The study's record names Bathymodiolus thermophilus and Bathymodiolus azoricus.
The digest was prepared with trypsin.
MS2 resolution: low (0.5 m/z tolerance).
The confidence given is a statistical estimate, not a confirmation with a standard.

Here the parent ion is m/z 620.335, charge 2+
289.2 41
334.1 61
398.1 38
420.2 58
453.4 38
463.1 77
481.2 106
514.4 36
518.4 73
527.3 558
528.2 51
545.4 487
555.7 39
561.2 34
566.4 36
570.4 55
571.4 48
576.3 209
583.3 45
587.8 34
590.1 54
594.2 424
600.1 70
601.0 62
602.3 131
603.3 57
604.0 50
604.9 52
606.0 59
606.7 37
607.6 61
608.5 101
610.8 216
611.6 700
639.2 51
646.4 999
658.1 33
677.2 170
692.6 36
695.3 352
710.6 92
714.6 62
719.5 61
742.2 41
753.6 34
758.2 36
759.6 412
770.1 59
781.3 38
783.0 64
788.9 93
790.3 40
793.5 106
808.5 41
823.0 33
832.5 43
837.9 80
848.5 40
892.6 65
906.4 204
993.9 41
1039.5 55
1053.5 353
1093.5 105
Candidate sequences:
1) SVFFLTPSDVK: secure
Modified residues: none
Molecular formula: C59H90N12O17
Intensity explained: 60%
Bonds covered: 6 of 10
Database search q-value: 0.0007
Interpreted peaks: 646.4 (y6) | 611.6 (prec-H2O++) | 527.3 (y9++) | 545.4 (y5) | 594.2 (b5) | 1053.5 (y9) | 695.3 (b6) | 576.3 (b5-H2O) | 906.4 (y8) | 677.2 (b6-H2O) | 481.2 (b4) | 1093.5 (b10) | 463.1 (b4-H2O) | 334.1 (b3)